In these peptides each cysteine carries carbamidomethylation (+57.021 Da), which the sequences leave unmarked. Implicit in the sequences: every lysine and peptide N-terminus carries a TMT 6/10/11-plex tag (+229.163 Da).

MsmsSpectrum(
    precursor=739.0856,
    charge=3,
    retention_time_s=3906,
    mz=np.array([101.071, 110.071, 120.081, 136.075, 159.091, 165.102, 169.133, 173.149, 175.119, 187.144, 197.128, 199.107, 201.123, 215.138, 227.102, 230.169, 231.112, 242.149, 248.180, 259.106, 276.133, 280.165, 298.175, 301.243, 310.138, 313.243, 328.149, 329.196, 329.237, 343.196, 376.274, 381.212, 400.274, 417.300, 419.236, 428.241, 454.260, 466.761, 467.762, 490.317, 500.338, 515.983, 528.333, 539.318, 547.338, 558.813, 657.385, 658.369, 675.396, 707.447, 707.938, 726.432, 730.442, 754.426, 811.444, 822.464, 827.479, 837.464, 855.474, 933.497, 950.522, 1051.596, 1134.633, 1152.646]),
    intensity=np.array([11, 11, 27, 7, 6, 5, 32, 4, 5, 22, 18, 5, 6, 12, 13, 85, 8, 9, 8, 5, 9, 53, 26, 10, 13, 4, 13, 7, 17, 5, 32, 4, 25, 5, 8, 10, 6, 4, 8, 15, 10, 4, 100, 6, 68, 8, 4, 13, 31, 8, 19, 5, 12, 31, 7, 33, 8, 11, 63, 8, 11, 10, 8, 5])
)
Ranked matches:
#1 VAQPETPVTLQFQGNK (very high, 99%)
Chemical formula: C94[13C]8H165N23[15N]2O29
Precursor error: -2.9 ppm
Matched intensity: 83%
Bonds covered: 13 of 15
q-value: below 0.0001
Protein's organism: Mus musculus
Neutral mass: 2214.235 Da
What each peak is: 376.27 [y1], 490.32 [y2], 547.34 [y3], 675.40 [y4], 822.46 [y5], 950.52 [y6], 329.24 [b1], 400.27 [b2], 528.33 [b3], 754.43 [b5], 855.47 [b6], 1051.60 [b8], 1152.65 [b9], 657.39 [y4-H2O], 658.37 [y4-NH3], 933.50 [y6-NH3], 837.46 [b6-H2O], 1134.63 [b9-H2O], 301.24 [a1], 500.34 [a3], 726.43 [a5], 827.48 [a6], 169.13 [PV-CO internal], 187.14 [TL-CO internal], 197.13 [PV internal], 199.11 [TP internal], 201.12 [VT internal], 215.14 [TL internal], 227.10 [PE internal], 242.15 [LQ internal], 276.13 [QF internal], 280.17 [TPV-H2O internal], 298.18 [TPV internal], 310.14 [PET-H2O internal], 328.15 [PET internal], 343.20 [TLQ internal], 539.32 [PVTLQ internal], 101.07 [immonium Q], 120.08 [immonium F], 230.17 [whole tag]

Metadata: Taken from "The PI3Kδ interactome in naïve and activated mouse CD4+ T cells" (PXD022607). Taxonomy: Mus musculus. The proteins underwent trypsin digestion. Instrument: Q Exactive Plus (fragmentation by HCD).